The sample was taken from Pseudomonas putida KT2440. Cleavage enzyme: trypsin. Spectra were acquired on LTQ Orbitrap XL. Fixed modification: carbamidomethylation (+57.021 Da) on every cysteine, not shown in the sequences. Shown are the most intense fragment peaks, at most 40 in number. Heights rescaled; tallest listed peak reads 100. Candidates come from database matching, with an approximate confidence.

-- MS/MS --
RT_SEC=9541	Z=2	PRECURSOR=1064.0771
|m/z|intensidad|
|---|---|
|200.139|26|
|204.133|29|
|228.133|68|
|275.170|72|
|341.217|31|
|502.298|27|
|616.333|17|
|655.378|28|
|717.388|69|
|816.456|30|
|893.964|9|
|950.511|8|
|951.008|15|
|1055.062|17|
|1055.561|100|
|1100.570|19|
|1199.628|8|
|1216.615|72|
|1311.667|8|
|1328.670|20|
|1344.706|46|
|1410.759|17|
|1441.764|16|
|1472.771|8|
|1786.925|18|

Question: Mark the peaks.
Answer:
204.133,y2 +GK
275.170,y3 +A
502.298,y6 +GGI
616.333,y7 +N
717.388,y8 +T
816.456,y9 +V
1216.615,y13
1344.706,y14 +K
1472.771,y15 +Q
1786.925,y18 +SNL
893.964,y18^2+
950.511,y19^2+ +L
228.133,b2 +NL
341.217,b3 +L
655.378,b6 +SNL
1311.667,b12
1410.759,b13 +V
200.139,a2
1055.062,precursor-H2O^2+
1055.561,precursor-NH3^2+
951.008,y19^2+ iso1

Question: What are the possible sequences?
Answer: NLLSNLQKGDEVVTNGGIAGK [very high]

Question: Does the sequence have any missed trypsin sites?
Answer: 1 skipped, after K8.

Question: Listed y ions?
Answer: y2, y3, y6, y7, y8, y9, y13, y14, y15, y18 and y19.

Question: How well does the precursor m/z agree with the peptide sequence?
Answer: The calculated m/z equals 1064.0738; accordingly, the error equals +3.1 ppm.